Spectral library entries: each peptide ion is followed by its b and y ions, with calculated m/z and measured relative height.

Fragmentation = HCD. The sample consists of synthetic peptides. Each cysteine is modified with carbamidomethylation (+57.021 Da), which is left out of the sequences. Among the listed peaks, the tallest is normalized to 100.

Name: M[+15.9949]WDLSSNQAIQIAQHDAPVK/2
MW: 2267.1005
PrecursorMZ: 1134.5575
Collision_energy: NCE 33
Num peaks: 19
147.11 17 y1
334.12 74 b2
343.23 42 y3
414.27 41 y4
449.15 100 b3
529.30 14 y5
562.23 22 b4
649.27 9 b5
666.36 42 y6
794.42 17 y7
865.45 66 y8
978.54 31 y9
1106.60 28 y10
1219.68 27 y11
1290.72 29 y12
1418.78 13 y13
1532.82 13 y14
1619.85 15 y15
1706.88 20 y16

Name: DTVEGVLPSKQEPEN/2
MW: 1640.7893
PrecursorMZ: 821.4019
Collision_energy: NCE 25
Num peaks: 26
133.06 2 y1
217.08 4 b2
262.10 2 y2
316.15 6 b3
359.16 60 y3
445.19 8 b4
464.72 2 y8++
488.20 3 y4
502.21 17 b5
521.26 2 y9++
601.28 37 b6
616.26 2 y5
642.33 2 b12++
663.83 2 y12++
713.36 2 y13++
714.37 22 b7
744.35 3 y6
755.38 4 b14++
831.38 3 y7
928.44 100 y8
1041.52 37 y9
1140.59 4 y10
1154.61 4 b11
1197.61 12 y11
1283.65 30 b12
1326.65 3 y12

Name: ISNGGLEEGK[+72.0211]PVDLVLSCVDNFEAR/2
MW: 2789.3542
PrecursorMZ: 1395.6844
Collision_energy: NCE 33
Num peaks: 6
175.12 47 y1
246.16 52 y2
636.31 100 y5
751.34 39 y6
850.41 28 y7
1339.14 25 y24++

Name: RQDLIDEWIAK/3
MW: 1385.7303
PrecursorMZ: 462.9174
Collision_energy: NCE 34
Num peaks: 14
147.11 10 y1
200.60 2 b3++
218.15 17 y2
285.17 5 b2
331.23 12 y3
400.19 100 b3
513.28 78 b4
517.31 10 y4
626.36 6 b5
646.36 7 y5
741.39 7 b6
761.38 31 y6
870.43 4 b7
874.47 4 y7

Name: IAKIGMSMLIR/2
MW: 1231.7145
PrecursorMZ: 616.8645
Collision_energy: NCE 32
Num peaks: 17
175.12 9 y1
185.13 5 b2
288.20 2 y2
313.22 11 b3
401.29 1 y3
426.31 19 b4
483.33 2 b5
524.80 30 y9++
532.33 2 y4
560.32 11 y10++
614.37 1 b6
619.36 10 y5
750.40 9 y6
807.42 100 y7
920.51 65 y8
1048.60 11 y9
1119.64 4 y10